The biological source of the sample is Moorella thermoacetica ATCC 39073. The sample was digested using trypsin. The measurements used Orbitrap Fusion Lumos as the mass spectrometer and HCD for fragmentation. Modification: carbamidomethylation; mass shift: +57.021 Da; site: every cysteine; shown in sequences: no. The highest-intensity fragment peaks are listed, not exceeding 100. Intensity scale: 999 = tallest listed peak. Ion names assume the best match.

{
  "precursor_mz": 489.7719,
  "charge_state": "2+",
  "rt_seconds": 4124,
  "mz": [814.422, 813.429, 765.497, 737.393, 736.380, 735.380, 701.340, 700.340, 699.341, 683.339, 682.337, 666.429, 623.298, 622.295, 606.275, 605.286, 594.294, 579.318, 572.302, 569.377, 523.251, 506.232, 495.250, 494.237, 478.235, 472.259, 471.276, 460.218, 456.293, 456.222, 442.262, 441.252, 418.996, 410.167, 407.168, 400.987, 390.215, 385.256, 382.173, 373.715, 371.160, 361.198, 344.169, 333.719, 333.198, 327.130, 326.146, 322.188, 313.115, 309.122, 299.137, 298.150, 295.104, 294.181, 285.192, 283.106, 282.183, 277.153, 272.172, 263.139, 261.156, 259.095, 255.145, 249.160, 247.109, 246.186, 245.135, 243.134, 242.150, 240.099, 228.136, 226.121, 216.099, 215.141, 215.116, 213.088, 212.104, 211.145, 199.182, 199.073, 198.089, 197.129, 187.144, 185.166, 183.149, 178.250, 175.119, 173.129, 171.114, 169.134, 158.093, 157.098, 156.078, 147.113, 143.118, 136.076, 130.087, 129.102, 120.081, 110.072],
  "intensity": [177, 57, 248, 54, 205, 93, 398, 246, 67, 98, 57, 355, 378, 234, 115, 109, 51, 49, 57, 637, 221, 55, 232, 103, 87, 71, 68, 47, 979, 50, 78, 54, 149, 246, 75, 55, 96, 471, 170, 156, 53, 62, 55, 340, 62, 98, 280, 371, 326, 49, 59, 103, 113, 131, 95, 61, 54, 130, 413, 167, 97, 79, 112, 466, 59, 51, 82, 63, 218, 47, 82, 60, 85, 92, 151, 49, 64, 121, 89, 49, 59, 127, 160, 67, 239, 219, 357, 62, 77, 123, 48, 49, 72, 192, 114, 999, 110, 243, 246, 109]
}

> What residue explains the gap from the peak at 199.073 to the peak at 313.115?
A difference of 114.042 is observed; it matches asparagine (N), residue mass 114.043.

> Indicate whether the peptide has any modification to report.
Yes: cyclisation to pyroglutamate on the N-terminus.

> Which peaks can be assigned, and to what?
{"y(1)": 175.12, "y(2)": 272.17, "y(3)": 385.26, "y(4)": 456.29, "y(5)": 569.38, "y(5)^2+": 285.19, "y(6)": 666.43, "y(6)^2+": 333.72, "b(2)": 199.07, "b(3)": 313.12, "b(4)": 410.17, "b(5)": 523.25, "b(6)": 594.29, "y(1)-NH3": 158.09, "y(2)-NH3": 255.15, "b(3)-H2O": 295.10, "a(4)": 382.17, "int PLA": 282.18, "int SNP": 299.14}

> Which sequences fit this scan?
[Gln->pyro-Glu]-QSNPLALPR (prob. 99%)

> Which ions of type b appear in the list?
b2, b3, b4, b5 and b6.

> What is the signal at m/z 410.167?
m/z 410.167: b(4), the first 4 residues (QSNP), charge 1+.

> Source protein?
Polysaccharide deacetylase (Moth_1858, Q2RHD1), residues 289 to 297 (shared; other genes: 2).